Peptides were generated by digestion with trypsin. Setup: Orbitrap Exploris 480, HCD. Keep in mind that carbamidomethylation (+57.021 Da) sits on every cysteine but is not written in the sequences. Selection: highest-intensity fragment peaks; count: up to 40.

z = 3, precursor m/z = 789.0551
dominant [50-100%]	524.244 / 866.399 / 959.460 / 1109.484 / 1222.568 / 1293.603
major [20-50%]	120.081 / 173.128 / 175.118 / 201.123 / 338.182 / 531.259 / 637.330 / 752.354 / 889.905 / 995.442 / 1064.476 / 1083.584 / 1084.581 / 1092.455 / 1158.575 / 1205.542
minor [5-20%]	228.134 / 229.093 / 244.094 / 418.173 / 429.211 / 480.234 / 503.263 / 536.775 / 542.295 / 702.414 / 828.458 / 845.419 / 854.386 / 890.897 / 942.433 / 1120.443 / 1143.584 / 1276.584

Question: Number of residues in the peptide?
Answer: Residue count: 21.

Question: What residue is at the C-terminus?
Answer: The residue is arginine (R).

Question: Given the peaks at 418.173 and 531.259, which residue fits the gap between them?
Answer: A residue mass of 113.084, that of leucine or isoleucine (L/I), matches the observed gap of 113.086.

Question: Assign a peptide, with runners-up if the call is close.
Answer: VTCGISINNLALNENDIGEYR
Confidence: 99%
Other possibilities: nothing close

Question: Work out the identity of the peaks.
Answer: a2 173.13 | y1 175.12 | b2 201.12 | internal IN 228.13 | internal NN 229.09 | internal NE 244.09 | y2 338.18 | b4 418.17 | internal SINN 429.21 | a5 503.26 | y4 524.24 | b5 531.26 | y5 637.33 | y6 752.35 | b8 845.42 | y7 866.40 | b9-NH3 942.43 | b9 959.46 | y8 995.44 | y9-NH3 1092.46 | y9 1109.48 | b11 1143.58 | y10-NH3 1205.54 | y10 1222.57 | y11-NH3 1276.58 | y11 1293.60

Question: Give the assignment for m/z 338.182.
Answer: The m/z 338.182 peak is y2, meaning the last 2 residues (YR), charge 1+.